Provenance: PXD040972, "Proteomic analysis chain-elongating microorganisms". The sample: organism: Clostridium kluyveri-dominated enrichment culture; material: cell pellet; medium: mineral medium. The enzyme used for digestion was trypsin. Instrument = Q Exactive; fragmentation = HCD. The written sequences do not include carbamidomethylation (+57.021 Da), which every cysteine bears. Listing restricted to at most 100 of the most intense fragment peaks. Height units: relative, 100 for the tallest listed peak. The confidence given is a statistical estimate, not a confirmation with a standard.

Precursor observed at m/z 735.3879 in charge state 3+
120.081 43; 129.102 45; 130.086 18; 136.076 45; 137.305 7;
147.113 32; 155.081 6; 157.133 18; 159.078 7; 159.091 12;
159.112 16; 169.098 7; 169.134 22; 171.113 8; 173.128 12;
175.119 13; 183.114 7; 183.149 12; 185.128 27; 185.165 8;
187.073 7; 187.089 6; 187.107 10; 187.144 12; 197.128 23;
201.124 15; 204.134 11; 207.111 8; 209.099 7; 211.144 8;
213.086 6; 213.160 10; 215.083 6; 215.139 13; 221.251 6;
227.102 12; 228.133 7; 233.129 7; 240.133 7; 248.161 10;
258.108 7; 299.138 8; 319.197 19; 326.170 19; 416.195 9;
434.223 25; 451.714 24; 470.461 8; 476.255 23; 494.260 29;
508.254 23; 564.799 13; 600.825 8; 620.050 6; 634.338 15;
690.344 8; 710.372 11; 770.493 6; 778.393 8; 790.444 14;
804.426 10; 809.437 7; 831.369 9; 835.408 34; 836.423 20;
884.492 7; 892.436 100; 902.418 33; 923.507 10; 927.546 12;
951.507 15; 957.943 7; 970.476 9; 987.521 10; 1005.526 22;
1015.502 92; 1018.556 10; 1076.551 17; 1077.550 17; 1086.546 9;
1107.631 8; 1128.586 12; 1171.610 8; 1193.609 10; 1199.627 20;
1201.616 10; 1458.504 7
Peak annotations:
147.113,y1 +K
248.161,y2 +T
319.197,y3 +A
434.223,y4 +D
634.338,y6 +SI
778.393,y8 +GS
835.408,y9 +G
892.436,y10 +G
1005.526,y11 +L
1076.551,y12 +A
416.195,b7++
902.418,b8 +A
451.714,b8++
1015.502,b9 +L
508.254,b9++
1128.586,b10 +I
564.799,b10++
1199.627,b11 +A
129.102,y1-H2O
130.086,y1-NH3
209.099,y4-NH3++
987.521,y11-H2O
494.260,y11-H2O++
215.083,b2-CH4SO
951.507,b9-CH4SO
970.476,b20-NH3++
157.133,int(AL-CO)
159.078,int(DA-CO)
171.113,int(LG)
173.128,int(SI-CO)
183.114,int(SI-H2O)
185.128,int(AL)
187.073,int(DA)
201.124,int(SI)
213.086,int(PD)
228.133,int(LGG)
1077.550,y12 M+1
Sequence: M[Oxidation]MALRPDALIALGGGSSIDATK [0.55]; MM[Oxidation]ALRPDALIALGGGSSIDATK [0.45]
Too few site-determining ions to place the modification firmly.
Neutral mass: 2203.142 Da